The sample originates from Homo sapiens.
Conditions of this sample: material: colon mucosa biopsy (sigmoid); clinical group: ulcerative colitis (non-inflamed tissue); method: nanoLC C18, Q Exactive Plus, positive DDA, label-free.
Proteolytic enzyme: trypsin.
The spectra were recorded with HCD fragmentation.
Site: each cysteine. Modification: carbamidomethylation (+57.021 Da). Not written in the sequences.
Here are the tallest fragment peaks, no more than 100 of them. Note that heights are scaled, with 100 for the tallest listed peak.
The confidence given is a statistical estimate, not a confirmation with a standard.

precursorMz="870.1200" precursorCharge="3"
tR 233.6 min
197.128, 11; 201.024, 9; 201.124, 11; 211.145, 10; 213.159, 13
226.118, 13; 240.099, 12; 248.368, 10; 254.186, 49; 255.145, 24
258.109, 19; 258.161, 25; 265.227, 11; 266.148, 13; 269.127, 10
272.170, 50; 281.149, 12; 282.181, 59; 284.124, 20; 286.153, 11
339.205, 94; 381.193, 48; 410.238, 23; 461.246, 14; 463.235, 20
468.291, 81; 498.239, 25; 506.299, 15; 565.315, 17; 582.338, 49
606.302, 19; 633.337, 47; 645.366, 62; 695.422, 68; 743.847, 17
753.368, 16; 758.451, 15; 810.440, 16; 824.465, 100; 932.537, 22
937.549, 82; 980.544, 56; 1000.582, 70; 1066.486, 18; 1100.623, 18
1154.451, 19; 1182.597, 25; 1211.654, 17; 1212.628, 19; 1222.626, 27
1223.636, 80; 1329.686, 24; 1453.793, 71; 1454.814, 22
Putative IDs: {"ALPPWPQFNQAEQYLEINPVPR via the M+1 peak": 0.90}
PTMs: none | Formula: C122H179N31O33 | Monoisotopic mass: 2606.3282 Da | Matched intensity: 40% | Cleavages seen: 9 of 21 | Protein match: Carboxylesterase 3 (CES3, Q6UWW8) | Residues: 513-534 | Protein's organism: Homo sapiens | Precursor neutral mass: 2607.338 Da (M+1 peak)
Labelled peaks: 272.170 = y2 | 468.291 = y4 | 582.338 = y5 | 695.422 = y6 | 824.465 = y7 | 937.549 = y8 | 1100.623 = y9 | 282.181 = b3 | 565.315 = b5 | 255.145 = y2-NH3 | 1211.654 = y10-NH3 | 254.186 = a3 | 381.193 = int. PPW | 606.302 = int. PPWPQ